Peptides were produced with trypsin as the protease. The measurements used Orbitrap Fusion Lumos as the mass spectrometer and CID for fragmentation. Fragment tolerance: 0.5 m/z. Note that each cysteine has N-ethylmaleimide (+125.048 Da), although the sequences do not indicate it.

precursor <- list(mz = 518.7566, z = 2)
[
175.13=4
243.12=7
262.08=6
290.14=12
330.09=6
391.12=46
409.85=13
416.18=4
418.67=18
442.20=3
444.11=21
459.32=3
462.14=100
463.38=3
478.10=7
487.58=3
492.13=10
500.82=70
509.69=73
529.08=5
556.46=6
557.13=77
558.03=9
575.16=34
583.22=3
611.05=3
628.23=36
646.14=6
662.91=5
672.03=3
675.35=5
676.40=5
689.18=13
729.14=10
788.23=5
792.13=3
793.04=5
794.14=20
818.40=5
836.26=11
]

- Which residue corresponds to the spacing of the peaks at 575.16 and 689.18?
  The spacing comes out at 114.02. That corresponds to asparagine (N), residue mass 114.04.

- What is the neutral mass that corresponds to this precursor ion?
  1035.499 Da, which is the difference m/z − 1.00728 multiplied by 2.

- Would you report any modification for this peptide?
  No, nothing to report.

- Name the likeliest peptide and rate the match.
  EAFNLATDR [99%]

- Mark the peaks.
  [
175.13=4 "y1"
243.12=7 "none"
262.08=6 "none"
290.14=12 "y2"
330.09=6 "b3-H2O"
391.12=46 "y3"
409.85=13 "y7-H2O++"
416.18=4 "none"
418.67=18 "y7++"
442.20=3 "none"
444.11=21 "b4-H2O or y4-H2O"
459.32=3 "none"
462.14=100 "y4"
463.38=3 "none"
478.10=7 "none"
487.58=3 "none"
492.13=10 "none"
500.82=70 "none"
509.69=73 "parent-H2O++"
529.08=5 "none"
556.46=6 "none"
557.13=77 "b5-H2O"
558.03=9 "b5-H2O 13C"
575.16=34 "y5"
583.22=3 "none"
611.05=3 "none"
628.23=36 "b6-H2O"
646.14=6 "b6"
662.91=5 "none"
672.03=3 "none"
675.35=5 "none"
676.40=5 "none"
689.18=13 "y6"
729.14=10 "b7-H2O"
788.23=5 "none"
792.13=3 "none"
793.04=5 "none"
794.14=20 "none"
818.40=5 "y7-H2O"
836.26=11 "y7"
]

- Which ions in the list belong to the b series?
  b6.

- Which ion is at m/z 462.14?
  The signal at m/z 462.14 is annotated y4: the last 4 residues (ATDR), charge 1+.